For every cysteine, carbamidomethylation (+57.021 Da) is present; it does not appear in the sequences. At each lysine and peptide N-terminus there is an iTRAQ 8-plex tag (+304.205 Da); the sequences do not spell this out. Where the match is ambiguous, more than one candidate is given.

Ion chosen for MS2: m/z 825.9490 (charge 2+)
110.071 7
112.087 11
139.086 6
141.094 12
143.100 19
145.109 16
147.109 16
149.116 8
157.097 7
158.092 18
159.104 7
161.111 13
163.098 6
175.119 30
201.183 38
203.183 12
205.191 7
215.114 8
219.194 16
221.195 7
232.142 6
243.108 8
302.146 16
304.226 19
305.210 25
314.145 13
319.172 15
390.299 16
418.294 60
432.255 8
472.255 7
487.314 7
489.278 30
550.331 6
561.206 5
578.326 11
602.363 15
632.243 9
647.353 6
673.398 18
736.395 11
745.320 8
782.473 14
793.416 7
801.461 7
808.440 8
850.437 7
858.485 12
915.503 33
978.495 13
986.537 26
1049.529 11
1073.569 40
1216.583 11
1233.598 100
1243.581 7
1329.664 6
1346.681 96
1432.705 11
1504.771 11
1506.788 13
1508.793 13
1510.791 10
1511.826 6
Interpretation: ICSAGGQAIGLSGR (99%)
Modified residues: only the fixed ones
Calculated mass: 1649.8826 Da
Explained intensity: 58%
Protein: acetylglutamate kinase (PTTT1_LOCUS5746, A0A8J9S0A4)
Position in protein: 148-161
Protein's organism: Phaeodactylum tricornutum
Precursor neutral mass: 1649.883 Da
Order taken from the database: none
Annotated peaks: 112.087 imm. R-NH3; 158.092 y1-NH3; 175.119 y1; 215.114 y2-NH3; 232.142 y2; 243.108 internal-GGQ; 302.146 y3-NH3; 305.210 cleaved tag; 314.145 internal-AGGQ; 319.172 y3; 390.299 a1; 418.294 b1; 432.255 y4; 472.255 y5-NH3; 489.278 y5; 550.331 a2; 578.326 b2; 602.363 y6; 647.353 b3-H2O; 673.398 y7; 736.395 b4; 793.416 b5; 801.461 y8; 850.437 b6; 858.485 y9; 915.503 y10; 978.495 b7; 986.537 y11; 1049.529 b8; 1073.569 y12; 1216.583 y13-NH3; 1233.598 y13

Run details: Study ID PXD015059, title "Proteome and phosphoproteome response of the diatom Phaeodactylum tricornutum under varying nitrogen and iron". The sample under study is from Phaeodactylum tricornutum. Sample details: material: cells. Digestion: trypsin. MS/MS acquired on LTQ Orbitrap Velos.